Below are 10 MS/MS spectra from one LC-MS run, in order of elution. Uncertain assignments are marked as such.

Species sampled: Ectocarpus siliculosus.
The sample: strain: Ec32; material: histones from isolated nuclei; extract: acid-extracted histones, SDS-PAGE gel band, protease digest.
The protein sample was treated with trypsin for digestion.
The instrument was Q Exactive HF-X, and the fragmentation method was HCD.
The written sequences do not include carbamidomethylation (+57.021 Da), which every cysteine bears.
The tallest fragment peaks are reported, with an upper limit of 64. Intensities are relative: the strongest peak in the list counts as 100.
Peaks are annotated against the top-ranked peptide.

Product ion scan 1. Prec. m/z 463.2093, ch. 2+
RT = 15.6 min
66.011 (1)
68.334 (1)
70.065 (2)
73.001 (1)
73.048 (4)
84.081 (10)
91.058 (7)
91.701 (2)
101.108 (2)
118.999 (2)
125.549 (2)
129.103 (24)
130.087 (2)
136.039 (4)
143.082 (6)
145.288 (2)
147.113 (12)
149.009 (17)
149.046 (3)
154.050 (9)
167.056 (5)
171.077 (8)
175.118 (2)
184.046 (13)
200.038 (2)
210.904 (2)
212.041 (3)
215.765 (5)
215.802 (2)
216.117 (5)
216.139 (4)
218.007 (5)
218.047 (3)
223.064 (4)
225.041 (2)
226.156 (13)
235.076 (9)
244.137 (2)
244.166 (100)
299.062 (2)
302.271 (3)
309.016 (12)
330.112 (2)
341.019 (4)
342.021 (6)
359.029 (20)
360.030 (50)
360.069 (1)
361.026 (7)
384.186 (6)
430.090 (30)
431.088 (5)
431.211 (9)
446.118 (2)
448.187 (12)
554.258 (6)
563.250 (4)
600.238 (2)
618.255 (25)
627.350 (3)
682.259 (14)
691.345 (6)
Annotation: [(147.113, "y1 +K"), (244.166, "y2 +P"), (563.250, "y5 +GM[Oxidation]D"), (691.345, "y6 +K"), (235.076, "b2 +SM[Oxidation]"), (682.259, "b6"), (129.103, "y1-H2O"), (130.087, "y1-NH3"), (226.156, "y2-H2O"), (627.350, "y6-CH4SO"), (171.077, "b2-CH4SO"), (618.255, "b6-CH4SO"), (431.211, "p-CH4SO^2"), (448.187, "internal-KGM[Oxidation]D"), (70.065, "P immonium"), (84.081, "K-NH3 immonium"), (101.108, "K immonium")]
Putative peptide: SM[Oxidation]KGM[Oxidation]DPK
Estimated probability: 0.55

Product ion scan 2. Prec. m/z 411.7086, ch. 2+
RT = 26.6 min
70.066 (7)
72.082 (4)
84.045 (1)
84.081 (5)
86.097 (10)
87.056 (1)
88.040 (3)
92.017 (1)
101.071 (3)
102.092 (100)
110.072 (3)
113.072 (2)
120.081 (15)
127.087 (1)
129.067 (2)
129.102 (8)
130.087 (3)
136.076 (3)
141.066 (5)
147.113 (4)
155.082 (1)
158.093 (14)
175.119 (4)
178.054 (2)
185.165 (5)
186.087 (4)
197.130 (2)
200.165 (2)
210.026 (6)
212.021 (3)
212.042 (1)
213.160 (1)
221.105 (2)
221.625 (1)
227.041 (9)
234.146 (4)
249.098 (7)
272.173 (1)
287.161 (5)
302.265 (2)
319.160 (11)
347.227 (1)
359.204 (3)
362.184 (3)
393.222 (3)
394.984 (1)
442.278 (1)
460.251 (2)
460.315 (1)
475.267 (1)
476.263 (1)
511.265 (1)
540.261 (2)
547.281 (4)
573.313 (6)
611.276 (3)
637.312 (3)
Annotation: [(175.119, "y1 +R"), (359.204, "y3 +PS"), (460.251, "y4 +T"), (547.281, "y5 +S"), (129.067, "b2 +GA"), (158.093, "y1-NH3"), (221.625, "y4-H2O^2"), (101.071, "a2"), (70.066, "P immonium"), (120.081, "F immonium")]
Putative peptide: GAFSTPSR
Estimated probability: 0.75

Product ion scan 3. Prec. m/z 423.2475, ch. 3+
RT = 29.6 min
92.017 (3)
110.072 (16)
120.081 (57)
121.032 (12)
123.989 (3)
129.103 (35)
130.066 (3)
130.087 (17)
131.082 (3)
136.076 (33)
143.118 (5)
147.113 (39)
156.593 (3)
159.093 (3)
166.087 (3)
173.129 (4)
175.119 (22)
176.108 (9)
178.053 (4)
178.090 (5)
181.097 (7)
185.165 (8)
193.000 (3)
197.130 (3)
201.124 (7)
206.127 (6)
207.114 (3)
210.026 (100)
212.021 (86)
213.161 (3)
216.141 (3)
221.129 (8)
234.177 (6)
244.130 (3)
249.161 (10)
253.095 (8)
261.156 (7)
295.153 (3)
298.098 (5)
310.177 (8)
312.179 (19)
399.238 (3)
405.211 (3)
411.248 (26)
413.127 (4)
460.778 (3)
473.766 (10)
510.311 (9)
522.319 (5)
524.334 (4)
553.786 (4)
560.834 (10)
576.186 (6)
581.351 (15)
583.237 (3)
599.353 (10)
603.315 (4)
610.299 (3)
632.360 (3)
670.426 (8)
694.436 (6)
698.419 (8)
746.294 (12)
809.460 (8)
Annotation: -
Putative peptide: no peptide assigned

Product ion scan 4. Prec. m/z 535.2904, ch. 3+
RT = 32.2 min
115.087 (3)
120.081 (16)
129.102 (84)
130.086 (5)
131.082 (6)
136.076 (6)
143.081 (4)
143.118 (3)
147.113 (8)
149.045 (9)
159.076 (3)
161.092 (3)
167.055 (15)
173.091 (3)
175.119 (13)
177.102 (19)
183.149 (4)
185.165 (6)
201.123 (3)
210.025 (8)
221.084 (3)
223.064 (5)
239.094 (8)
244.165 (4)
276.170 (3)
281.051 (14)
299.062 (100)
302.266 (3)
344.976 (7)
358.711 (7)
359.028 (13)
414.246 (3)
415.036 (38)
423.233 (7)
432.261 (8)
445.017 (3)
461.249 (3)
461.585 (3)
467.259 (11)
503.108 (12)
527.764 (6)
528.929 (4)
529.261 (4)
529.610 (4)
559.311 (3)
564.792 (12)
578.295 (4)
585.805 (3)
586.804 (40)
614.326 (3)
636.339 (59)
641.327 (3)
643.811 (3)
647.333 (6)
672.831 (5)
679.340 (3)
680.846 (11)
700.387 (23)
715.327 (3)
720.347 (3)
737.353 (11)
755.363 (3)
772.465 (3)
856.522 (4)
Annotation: [(175.119, "y1 +R"), (358.711, "y6^2"), (423.233, "y7^2 +E"), (586.804, "y10^2 +TPE"), (636.339, "y11^2 +V"), (700.387, "y12^2 +K"), (467.259, "y12^3"), (432.261, "b4"), (527.764, "y9-NH3^2"), (578.295, "y10-NH3^2"), (414.246, "b4-H2O"), (177.102, "a2"), (529.610, "p-NH3^3"), (120.081, "F immonium")]
Putative peptide: GFKVTPEEGTLNRR
Estimated probability: 0.90

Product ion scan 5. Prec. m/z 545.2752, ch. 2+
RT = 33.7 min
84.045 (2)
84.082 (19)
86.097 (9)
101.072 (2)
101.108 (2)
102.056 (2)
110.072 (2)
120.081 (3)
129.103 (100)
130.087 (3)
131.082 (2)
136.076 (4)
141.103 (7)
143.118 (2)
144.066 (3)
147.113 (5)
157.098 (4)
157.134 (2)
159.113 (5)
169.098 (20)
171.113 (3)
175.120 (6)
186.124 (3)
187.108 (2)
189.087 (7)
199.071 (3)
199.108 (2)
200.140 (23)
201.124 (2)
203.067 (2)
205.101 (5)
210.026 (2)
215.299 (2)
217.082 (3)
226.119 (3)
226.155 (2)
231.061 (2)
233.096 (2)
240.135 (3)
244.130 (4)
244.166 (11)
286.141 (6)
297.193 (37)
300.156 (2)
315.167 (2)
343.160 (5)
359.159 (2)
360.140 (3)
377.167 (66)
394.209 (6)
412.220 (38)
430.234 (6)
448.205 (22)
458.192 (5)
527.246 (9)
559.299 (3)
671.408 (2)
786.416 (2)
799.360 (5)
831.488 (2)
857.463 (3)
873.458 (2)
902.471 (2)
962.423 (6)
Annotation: [(147.113, "y1 +K"), (244.166, "y2 +P"), (671.408, "y7"), (873.458, "y9 +DS"), (217.082, "b2 +DT"), (129.103, "y1-H2O"), (130.087, "y1-NH3"), (226.155, "y2-H2O"), (199.071, "b2-H2O"), (189.087, "a2"), (84.082, "K-NH3 immonium"), (101.108, "K immonium")]
Putative peptide: DTDSGVTAVPK
Estimated probability: 0.55

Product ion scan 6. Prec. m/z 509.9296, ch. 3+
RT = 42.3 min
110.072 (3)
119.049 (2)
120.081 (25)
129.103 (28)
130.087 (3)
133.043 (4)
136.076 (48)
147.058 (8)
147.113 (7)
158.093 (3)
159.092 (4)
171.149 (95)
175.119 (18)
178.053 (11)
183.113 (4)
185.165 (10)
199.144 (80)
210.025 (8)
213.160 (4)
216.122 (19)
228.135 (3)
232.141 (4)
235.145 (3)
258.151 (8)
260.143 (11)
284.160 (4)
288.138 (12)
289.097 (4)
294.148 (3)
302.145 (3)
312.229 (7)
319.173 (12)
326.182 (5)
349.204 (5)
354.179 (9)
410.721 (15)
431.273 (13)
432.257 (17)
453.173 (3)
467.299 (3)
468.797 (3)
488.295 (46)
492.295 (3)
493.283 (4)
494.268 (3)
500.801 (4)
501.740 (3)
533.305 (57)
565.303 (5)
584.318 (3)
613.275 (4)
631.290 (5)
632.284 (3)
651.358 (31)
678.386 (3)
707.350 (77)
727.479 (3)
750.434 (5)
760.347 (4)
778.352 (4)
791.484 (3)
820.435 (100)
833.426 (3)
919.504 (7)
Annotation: -
Putative peptide: no reliable match

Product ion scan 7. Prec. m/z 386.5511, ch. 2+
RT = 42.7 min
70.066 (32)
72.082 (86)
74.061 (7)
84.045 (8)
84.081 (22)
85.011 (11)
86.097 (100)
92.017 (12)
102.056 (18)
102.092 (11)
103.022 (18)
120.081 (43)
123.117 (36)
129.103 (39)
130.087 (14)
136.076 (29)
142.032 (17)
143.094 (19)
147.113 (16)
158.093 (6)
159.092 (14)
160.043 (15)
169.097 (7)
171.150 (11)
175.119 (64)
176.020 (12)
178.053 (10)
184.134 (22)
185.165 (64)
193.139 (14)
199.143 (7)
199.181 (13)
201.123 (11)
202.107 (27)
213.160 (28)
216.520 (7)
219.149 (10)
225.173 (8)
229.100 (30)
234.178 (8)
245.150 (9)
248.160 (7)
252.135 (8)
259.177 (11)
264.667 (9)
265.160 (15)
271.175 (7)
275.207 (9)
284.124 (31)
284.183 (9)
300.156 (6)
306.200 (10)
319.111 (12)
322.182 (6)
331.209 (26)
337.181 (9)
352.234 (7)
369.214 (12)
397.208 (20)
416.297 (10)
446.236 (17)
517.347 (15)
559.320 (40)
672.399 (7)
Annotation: -
Putative peptide: no peptide assigned

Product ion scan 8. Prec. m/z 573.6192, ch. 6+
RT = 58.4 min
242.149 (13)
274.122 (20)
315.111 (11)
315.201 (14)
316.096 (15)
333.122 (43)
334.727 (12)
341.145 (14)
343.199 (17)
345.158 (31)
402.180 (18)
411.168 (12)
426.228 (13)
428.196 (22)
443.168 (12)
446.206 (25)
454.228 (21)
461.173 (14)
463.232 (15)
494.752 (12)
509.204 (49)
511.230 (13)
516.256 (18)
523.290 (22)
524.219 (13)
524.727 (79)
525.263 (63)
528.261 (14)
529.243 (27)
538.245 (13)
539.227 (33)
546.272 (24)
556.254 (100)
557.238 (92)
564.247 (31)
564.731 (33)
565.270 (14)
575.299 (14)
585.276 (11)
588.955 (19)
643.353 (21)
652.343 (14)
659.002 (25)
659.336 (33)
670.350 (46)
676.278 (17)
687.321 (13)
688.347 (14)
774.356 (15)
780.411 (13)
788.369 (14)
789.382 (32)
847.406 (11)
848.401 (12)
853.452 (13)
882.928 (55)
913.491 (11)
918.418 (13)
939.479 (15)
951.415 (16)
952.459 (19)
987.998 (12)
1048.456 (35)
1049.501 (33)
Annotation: -
Putative peptide: not identified

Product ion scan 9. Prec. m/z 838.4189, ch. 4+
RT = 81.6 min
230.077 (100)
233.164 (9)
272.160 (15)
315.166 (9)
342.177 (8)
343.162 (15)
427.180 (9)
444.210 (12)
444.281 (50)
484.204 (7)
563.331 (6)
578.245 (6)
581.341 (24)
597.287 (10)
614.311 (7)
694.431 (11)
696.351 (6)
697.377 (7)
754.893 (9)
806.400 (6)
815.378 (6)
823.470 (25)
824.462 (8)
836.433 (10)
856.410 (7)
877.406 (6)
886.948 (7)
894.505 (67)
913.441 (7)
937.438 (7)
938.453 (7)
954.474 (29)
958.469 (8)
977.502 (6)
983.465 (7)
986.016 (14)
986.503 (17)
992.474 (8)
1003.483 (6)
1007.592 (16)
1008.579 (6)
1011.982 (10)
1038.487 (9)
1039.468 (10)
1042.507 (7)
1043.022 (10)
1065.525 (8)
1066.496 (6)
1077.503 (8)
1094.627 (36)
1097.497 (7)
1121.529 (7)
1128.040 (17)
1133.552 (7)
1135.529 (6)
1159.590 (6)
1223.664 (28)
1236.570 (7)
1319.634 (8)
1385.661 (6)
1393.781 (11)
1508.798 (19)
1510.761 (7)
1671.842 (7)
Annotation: -
Putative peptide: unknown

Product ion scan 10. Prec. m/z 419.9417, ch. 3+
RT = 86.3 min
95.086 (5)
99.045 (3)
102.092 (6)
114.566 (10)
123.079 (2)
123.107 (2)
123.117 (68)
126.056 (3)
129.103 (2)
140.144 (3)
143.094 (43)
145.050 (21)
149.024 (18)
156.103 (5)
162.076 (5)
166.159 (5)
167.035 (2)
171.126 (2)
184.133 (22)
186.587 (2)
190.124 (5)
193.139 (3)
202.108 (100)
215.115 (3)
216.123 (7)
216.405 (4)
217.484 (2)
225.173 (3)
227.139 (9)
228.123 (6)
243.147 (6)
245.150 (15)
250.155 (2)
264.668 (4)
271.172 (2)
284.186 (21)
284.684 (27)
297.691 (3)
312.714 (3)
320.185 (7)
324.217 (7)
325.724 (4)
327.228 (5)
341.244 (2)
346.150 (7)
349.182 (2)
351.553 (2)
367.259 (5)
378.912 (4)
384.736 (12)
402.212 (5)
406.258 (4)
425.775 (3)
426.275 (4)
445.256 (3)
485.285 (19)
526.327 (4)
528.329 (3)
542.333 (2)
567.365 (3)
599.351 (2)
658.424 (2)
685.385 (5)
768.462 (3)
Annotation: -
Putative peptide: no confident match